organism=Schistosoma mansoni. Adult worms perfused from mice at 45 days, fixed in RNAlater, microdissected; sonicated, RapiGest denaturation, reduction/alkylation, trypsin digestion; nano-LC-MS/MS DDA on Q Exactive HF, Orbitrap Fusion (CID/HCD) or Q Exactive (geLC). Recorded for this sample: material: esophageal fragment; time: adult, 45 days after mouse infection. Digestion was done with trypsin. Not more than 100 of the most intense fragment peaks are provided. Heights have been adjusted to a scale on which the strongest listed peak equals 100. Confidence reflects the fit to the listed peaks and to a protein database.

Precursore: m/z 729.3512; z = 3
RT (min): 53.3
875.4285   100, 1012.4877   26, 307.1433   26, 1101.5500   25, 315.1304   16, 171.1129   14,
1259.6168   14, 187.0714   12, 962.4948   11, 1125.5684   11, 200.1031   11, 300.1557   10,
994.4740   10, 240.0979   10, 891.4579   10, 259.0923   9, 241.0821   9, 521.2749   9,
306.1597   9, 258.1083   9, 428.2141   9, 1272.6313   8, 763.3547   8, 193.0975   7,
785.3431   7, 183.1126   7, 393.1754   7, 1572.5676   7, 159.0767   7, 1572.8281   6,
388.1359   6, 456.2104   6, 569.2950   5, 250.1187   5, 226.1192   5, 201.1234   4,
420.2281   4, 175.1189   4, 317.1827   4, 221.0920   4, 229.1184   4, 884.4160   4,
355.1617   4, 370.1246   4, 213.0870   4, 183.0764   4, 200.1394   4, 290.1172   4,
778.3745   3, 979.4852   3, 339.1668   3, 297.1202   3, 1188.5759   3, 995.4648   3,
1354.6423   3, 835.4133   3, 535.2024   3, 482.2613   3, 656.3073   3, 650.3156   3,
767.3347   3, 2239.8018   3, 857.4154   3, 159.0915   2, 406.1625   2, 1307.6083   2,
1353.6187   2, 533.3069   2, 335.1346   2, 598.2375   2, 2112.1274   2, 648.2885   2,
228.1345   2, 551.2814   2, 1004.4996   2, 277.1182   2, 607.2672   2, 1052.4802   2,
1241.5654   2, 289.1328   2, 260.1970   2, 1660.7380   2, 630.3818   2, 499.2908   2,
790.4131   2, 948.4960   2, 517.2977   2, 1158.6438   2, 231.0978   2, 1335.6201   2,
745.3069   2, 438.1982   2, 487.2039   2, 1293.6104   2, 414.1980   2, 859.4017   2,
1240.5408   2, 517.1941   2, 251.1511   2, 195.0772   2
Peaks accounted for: y2+ +C(cam)K 307.14 | y3+ +I 420.23 | y4+ +T 521.27 | y5+ +E 650.32 | y6+ +Q 778.37 | y7+ +P 875.43 | y8+ +H 1012.49 | y9+ +I 1125.57 | y10+ +F 1272.63 | b2+ +LG 171.11 | b3+ +E 300.16 | b4+ +Q 428.21 | b11++ 656.31 | y2-H2O+ 289.13 | y2-NH3+ 290.12 | y7-H2O+ 857.42 | y8-H2O+ 994.47 | y8-NH3+ 995.46 | b11-H2O+ 1293.61 | internal-GEQ-H2O 297.12 | internal-GEQ 315.13 | internal-PQE 355.16 | internal-EEE-H2O 370.12 | internal-EEE 388.14 | internal-EEF 406.16 | internal-GEQV 414.20 | internal-PQET 456.21 | internal-VEEE 487.20 | internal-EEEF 535.20 | internal-PQETI 569.30
Putative peptide: LGEQVEEEFIHPQETIC(cam)K (0.99)
Molecular formula: C95H148N24O33S; Theoretical neutral mass: 2185.0361 Da; Backbone bonds with an ion: 12 of 17; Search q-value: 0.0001; Measured neutral mass: 2185.032 Da; Order not fixed by the main ion series: L1-G2, V5-E8, C17-K18